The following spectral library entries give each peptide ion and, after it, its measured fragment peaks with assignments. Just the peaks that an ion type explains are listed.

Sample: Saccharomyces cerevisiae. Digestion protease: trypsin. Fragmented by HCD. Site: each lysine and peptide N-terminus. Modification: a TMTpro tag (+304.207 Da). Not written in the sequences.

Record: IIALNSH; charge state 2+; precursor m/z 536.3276
110.071 43% = immonium H; 156.077 100% = y1
157.134 2% = IA-CO internal; 185.128 2% = IA internal
202.082 2% = NS internal; 225.098 23% = y2-H2O
228.134 3% = LN internal; 243.109 35% = y2
299.172 2% = ALN internal; 305.214 10% = whole tag
339.141 3% = y3-H2O; 340.125 6% = y3-NH3
357.152 12% = y3; 386.203 1% = ALNS internal
390.304 18% = a1; 418.299 52% = b1
452.225 1% = y4-H2O; 453.209 3% = y4-NH3
470.236 6% = y4; 503.388 3% = a2
523.262 1% = y5-H2O; 524.246 4% = y5-NH3
527.322 4% = parent-H2O++; 527.815 11% = parent-NH3++
531.383 50% = b2; 541.273 7% = y5
574.425 4% = a3; 602.420 92% = b3
636.346 1% = y6-H2O; 637.330 3% = y6-NH3
654.357 5% = y6; 687.509 6% = a4
715.504 43% = b4; 801.551 6% = a5
829.546 32% = b5; 888.583 6% = a6
898.568 6% = b6-H2O; 899.554 2% = b6-NH3
916.578 13% = b6
How sure: 0.99

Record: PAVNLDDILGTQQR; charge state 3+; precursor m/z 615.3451
158.092 2% = y1-NH3; 175.118 13% = y1
200.139 8% = NL-CO internal; 201.123 6% = LD-CO internal
214.118 4% = VN internal; 228.134 9% = NL internal
229.118 4% = LD internal; 231.060 2% = DD internal
286.150 7% = y2-NH3; 303.177 7% = y2
305.214 10% = whole tag; 343.160 3% = NLD internal
344.145 11% = LDD internal; 414.209 2% = y3-NH3
431.236 7% = y3; 445.309 6% = a2
458.188 7% = NLDD internal; 473.304 71% = b2
532.283 13% = y4; 544.378 7% = a3
571.295 8% = y5-H2O; 572.278 4% = y5-NH3
572.373 61% = b3; 589.305 100% = y5
658.421 5% = a4; 684.378 7% = y6-H2O
685.362 4% = y6-NH3; 686.415 81% = b4
702.388 78% = y6; 799.498 5% = b5
815.472 15% = y7; 914.527 5% = b6
930.499 21% = y8; 1012.527 9% = b7-NH3
1027.516 4% = y9-H2O; 1029.552 79% = b7
1045.526 26% = y9; 1142.636 4% = b8
1158.610 5% = y10; 1272.653 2% = y11
How sure: 0.99

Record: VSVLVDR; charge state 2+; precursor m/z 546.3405
158.092 8% = y1-NH3; 175.119 100% = y1
273.119 13% = y2-NH3; 290.145 3% = y2
300.192 5% = SVL internal; 305.214 9% = whole tag
372.187 8% = y3-NH3; 376.288 9% = a1
404.283 24% = b1; 473.304 3% = b2-H2O
491.315 13% = b2; 502.298 3% = y4
537.335 6% = parent-H2O++; 562.388 5% = a3
572.372 4% = b3-H2O; 590.383 31% = b3
601.365 3% = y5; 671.371 3% = y6-NH3
688.398 14% = y6; 703.466 28% = b4
802.535 9% = b5; 917.560 23% = b6
How sure: 0.99